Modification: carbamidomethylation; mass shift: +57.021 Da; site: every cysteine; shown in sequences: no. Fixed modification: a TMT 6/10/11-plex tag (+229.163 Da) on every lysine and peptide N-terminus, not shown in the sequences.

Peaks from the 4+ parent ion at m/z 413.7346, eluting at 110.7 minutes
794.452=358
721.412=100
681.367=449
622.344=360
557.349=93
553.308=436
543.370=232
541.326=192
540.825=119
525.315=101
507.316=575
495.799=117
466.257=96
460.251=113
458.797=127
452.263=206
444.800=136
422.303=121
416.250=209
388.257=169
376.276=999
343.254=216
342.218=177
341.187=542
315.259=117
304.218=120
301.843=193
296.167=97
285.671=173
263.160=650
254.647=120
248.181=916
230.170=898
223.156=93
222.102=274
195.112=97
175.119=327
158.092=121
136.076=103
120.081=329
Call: WHQLHVDMK
Estimated confidence: very high
Alternatives: none close
Modified residues: only the fixed ones
Elemental formula: C70[13C]8H120N18[15N]2O17S
Precursor mass error: +1.4 ppm
Matched intensity: 49%
Protein's organism: Homo sapiens
Measured neutral mass: 1650.909 Da
Cleavage: one end was not made by the enzyme
Residues the ladder does not order: none
Assigned peaks: 376.28 is y1 | 507.32 is y2 | 622.34 is y3 | 721.41 is y4 | 416.25 is b1 | 553.31 is b2 | 681.37 is b3 | 341.19 is b3^2 | 794.45 is b4 | 466.26 is b5^2 | 388.26 is a1 | 525.32 is a2 | 230.17 is whole tag

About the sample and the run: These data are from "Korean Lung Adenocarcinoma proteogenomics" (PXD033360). Sample source (organism): Homo sapiens. Sample conditions: material: lung tissue; clinical group: never-smoker lung adenocarcinoma without EGFR or ALK alteration; extract: tryptic peptides, high-pH reversed-phase fraction, global proteome; fraction: 10. Proteins were cut into peptides with trypsin. The fragmentation method was HCD, and the measurements were made on Q Exactive.